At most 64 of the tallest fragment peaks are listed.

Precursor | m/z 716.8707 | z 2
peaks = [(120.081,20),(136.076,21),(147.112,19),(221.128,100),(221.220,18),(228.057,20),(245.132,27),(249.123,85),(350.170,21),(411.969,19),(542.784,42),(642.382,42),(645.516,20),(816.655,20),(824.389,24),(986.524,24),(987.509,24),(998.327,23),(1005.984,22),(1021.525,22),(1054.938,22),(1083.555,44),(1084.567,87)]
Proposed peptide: TFTPGEGTPAVDIK (prob. 0.90)
PTMs: none
Formula: C64H101N15O22
Mass error: +1.6 ppm
Matched intensity: 46%
Source protein: ABC-type transport system, permease (CD630_03370, Q18D74)
Protein's organism: Clostridioides difficile
Order not shown by the fragments: T1-F2, G5-T8, P9-I13
Fragment ions:
* 120.081 = imm(F)
* 147.112 = y1
* 221.128 = a2
* 249.123 = b2
* 350.170 = b3
* 642.382 = y6
* 986.524 = y10
* 1083.555 = y11

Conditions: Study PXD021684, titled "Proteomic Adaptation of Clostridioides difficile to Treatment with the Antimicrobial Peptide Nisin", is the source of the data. Sample species: Clostridioides difficile 630. The sample: strain: 630Δerm; genotype: wild type; material: cells; medium: brain heart infusion; treatment: none (control, before nisin); time: 0 min; extract: membrane fraction; method: Q Exactive, top10 DDA. Protease for the digest: trypsin. Fragmentation mode: HCD.